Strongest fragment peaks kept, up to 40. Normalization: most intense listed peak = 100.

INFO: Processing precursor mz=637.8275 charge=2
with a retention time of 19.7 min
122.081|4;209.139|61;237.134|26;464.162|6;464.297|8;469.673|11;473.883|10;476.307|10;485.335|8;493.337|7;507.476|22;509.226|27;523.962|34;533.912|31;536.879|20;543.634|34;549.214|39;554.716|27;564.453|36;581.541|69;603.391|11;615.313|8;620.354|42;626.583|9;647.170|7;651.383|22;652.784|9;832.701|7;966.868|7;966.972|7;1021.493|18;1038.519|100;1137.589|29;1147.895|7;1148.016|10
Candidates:
* HVNGTDVTIYR	fairly confident
Modifications: none | Molecular formula: C55H87N17O18 | Theoretical neutral mass: 1273.6415 Da | Precursor mass error: -0.8 ppm | Share of listed intensity explained: 33% | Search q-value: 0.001 | Precursor neutral mass: 1273.640 Da | Order not shown by the fragments: N3-D6, V7-R11
Fragment assignments: 1038.519 (y9); 209.139 (a2); 1137.589 (y10); 237.134 (b2); 651.383 (y5); 1021.493 (y9-NH3)

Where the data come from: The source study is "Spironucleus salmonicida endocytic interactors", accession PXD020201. The sample comes from Spironucleus salmonicida. Proteolysis was carried out with trypsin. Instrument: Orbitrap Fusion Lumos.